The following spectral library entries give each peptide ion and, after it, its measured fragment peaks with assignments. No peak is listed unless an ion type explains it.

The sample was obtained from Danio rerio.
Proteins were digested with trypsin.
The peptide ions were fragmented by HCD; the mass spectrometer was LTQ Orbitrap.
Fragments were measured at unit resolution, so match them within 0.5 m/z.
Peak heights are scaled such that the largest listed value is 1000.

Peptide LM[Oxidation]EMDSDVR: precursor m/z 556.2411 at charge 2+
(175.22 245)[y(1)] (261.17 192)[b(2)] (274.19 644)[y(2)] (476.24 251)[y(4)] (499.80 250)[y(8)^2]
(547.00 376)[precursor-18^2] (722.16 417)[y(6)] (851.32 1000)[y(7)] (852.32 594)[y(7) 13C] (998.28 187)[y(8)]
Certainty: secure, 99%

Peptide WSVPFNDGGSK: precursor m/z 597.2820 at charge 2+
(129.13 53)[y(1)-18] (147.11 67)[y(1)] (256.07 322)[b(2)-18] (274.09 194)[b(2)] (348.22 109)[y(4)]
(355.14 190)[b(3)-18] (411.27 245)[y(8)^2] (460.81 53)[y(9)^2] (577.26 80)[y(6)] (724.26 81)[y(7)]
(803.32 59)[y(8)-18] (821.34 1000)[y(8)] (822.36 364)[y(8) 13C] (920.41 161)[y(9)] (921.48 57)[y(9) 13C]
(1007.41 103)[y(10)] (1008.41 42)[y(10) 13C]
Certainty: secure, 99%

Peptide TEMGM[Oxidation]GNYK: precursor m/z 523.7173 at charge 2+
(147.05 80)[y(1)] (203.13 967)[a(2)] (231.05 916)[b(2)] (310.26 87)[y(2)] (408.70 182)[y(7)^2]
(419.17 105)[b(4)] (481.26 117)[y(4)] (628.18 43)[y(5)] (685.23 610)[y(6)] (686.41 218)[y(6) 13C]
(799.27 39)[y(7)-17] (816.30 1000)[y(7)] (817.28 294)[y(7) 13C] (882.31 34)[b(8)-18] (927.38 58)[y(8)-18]
(945.41 59)[y(8)]
Certainty: secure, 99%

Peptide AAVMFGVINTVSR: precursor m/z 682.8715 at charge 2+
(143.09 110)[b(2)] (175.12 62)[y(1)] (242.19 587)[b(3)] (336.18 61)[y(6)-18^2] (373.24 124)[b(4)]
(462.31 83)[y(4)] (492.38 101)[a(5)] (520.31 79)[b(5)] (576.32 178)[y(5)] (689.35 499)[y(6)]
(690.31 121)[y(6) 13C] (788.49 197)[y(7)] (789.43 57)[b(8)] (828.39 46)[y(8)-17] (845.48 1000)[y(8)]
(846.47 284)[y(8) 13C] (992.51 936)[y(9)] (993.47 382)[y(9) 13C] (1106.66 27)[y(10)-17] (1123.57 577)[y(10)]
(1124.62 206)[y(10) 13C] (1222.68 80)[y(11)] (1223.53 35)[y(11) 13C]
Certainty: secure, 99%

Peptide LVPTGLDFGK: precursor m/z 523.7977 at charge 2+
(129.16 66)[y(1)-18] (147.07 47)[y(1)] (185.19 415)[a(2)] (204.16 26)[y(2)] (213.14 121)[b(2)]
(351.23 138)[y(3)] (352.24 30)[y(3) 13C] (417.84 1000)[y(8)^2] (466.24 64)[y(4)] (636.31 217)[y(6)]
(637.34 55)[y(6) 13C] (719.33 34)[y(7)-18] (737.39 309)[y(7)] (738.34 77)[y(7) 13C] (816.45 57)[y(8)-18]
(834.39 561)[y(8)] (835.33 229)[y(8) 13C]
Certainty: secure, 99%

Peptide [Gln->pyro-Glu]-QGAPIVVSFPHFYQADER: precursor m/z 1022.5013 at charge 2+
(136.13 198)[imm. Y] (175.25 77)[y(1)] (304.18 345)[y(2)] (337.15 212)[b(4)] (422.21 752)[a(5)]
(450.21 660)[b(5)] (451.26 126)[b(5) 13C] (521.32 129)[a(6)] (549.35 638)[b(6)] (550.28 175)[b(6) 13C]
(648.49 118)[b(7)] (655.57 137)[y(10)^2] (698.91 123)[y(11)^2] (781.32 148)[y(6)] (797.95 137)[y(13)^2]
(951.51 226)[a(10)] (1013.69 190)[precursor-18^2] (1162.56 1000)[y(9)] (1163.56 297)[y(9) 13C] (1309.62 248)[y(10)]
(1310.53 148)[y(10) 13C] (1396.67 655)[y(11)] (1397.66 237)[y(11) 13C] (1408.71 85)[b(13)-18] (1495.69 392)[y(12)]
(1496.66 225)[y(12) 13C] (1594.80 53)[y(13)] (1595.77 41)[y(13) 13C]
Certainty: secure, 98%